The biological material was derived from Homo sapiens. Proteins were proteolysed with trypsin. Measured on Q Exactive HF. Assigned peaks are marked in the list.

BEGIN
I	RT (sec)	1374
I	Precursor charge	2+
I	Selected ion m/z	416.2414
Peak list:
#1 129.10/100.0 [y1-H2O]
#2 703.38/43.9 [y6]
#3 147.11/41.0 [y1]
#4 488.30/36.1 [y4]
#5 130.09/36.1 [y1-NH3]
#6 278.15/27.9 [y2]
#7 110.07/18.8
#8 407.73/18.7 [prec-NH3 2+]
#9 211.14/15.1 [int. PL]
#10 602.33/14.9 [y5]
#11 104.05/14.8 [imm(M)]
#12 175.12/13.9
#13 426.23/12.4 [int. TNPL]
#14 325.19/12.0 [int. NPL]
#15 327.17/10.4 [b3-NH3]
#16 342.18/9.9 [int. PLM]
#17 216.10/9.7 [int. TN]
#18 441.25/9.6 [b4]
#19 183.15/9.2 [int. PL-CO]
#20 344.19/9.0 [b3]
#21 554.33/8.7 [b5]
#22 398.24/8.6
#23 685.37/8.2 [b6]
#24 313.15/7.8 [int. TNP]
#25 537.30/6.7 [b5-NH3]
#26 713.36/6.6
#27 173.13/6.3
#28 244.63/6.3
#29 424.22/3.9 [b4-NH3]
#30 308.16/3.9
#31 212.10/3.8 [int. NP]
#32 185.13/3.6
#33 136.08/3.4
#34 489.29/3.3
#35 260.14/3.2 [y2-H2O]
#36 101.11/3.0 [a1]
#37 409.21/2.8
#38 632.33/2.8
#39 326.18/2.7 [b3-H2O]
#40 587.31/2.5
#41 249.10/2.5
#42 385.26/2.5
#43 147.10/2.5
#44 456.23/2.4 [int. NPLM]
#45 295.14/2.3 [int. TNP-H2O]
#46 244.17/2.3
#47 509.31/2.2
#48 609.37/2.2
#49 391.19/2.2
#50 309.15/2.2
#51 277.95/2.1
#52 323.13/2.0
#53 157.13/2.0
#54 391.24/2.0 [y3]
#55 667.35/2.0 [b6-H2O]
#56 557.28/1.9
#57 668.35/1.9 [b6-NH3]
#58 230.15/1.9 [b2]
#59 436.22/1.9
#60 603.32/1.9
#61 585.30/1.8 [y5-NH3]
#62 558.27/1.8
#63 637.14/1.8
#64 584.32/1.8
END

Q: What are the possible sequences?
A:
1. KTNPLMK, 99%

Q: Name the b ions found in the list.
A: b2, b3, b4, b5 and b6.

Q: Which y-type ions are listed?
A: y1, y2, y3, y4, y5 and y6.

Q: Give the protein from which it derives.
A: Cytochrome b (MT-CYB, P00156), residues 6 to 12.

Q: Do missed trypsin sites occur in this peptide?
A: Missed after K1; count 1.